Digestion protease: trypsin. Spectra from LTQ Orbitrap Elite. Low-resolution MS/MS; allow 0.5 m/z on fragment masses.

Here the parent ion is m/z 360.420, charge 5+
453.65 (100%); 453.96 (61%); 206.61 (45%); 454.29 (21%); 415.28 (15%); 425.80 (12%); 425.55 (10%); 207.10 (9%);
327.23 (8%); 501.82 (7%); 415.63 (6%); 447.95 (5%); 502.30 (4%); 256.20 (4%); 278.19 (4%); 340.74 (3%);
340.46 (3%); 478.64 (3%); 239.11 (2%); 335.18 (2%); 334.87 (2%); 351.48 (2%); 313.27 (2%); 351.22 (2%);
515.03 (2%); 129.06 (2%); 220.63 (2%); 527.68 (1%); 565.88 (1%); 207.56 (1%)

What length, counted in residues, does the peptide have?
It contains 16 residues.

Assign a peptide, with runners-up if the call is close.
VRALDLKPGDRVLFAK, probability 99%

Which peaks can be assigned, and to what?
- b2-NH3, 239.11
- b2, 256.20
- b5 2+, 278.19
- b3, 327.23
- y11 3+, 415.28
- y8 2+ or y12 3+, 453.65
- y9 2+, 501.82

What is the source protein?
Co-chaperonin GroES (groES, A0A1E7YR33), residues 54 to 69.

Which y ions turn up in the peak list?
y9 and y11.

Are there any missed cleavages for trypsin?
The enzyme failed to cut after R2 and R11, giving a count of 2.